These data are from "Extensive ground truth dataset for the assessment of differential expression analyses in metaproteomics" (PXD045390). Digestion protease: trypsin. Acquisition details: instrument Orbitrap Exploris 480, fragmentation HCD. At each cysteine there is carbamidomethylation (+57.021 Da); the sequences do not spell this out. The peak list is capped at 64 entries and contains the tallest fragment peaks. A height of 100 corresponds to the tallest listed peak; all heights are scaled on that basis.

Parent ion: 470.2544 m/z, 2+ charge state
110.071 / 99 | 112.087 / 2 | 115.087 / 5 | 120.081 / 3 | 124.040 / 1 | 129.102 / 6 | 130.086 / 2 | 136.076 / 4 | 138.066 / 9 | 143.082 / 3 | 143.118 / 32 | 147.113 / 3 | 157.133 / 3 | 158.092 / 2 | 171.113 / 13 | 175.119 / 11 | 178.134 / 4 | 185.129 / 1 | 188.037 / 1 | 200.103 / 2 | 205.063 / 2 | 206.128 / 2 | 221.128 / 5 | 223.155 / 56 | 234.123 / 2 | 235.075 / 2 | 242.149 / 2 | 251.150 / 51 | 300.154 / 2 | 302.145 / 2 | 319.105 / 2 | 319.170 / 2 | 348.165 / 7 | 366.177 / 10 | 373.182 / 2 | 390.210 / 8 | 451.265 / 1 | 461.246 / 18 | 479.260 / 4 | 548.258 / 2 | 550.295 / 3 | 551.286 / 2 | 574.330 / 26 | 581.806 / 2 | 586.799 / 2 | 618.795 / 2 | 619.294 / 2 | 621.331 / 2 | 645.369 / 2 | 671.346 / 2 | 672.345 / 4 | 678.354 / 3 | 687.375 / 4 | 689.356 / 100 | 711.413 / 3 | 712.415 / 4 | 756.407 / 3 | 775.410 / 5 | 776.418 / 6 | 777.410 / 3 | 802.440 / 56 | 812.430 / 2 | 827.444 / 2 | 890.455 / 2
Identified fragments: 110.07 imm. H; 112.09 imm. R-17; 115.09 int AA-28; 143.08 int AA; 157.13 int LA-28; 158.09 y1-17; 175.12 y1; 185.13 int LA; 200.10 int AAG; 223.16 a2; 251.15 b2; 300.15 int DLA; 302.15 y3-17; 319.17 y3; 348.17 b3-18; 366.18 b3; 373.18 y4-17; 390.21 y4; 451.27 a4; 461.25 y5; 479.26 b4; 550.30 b5; 574.33 y6; 621.33 b6; 671.35 y7-18; 678.35 b7; 689.36 y7; 802.44 y8
Leading candidate: HLDLAAGSR (prob. 0.70); HLDIAAGSR (prob. 0.25)
Observed mass: 938.494 Da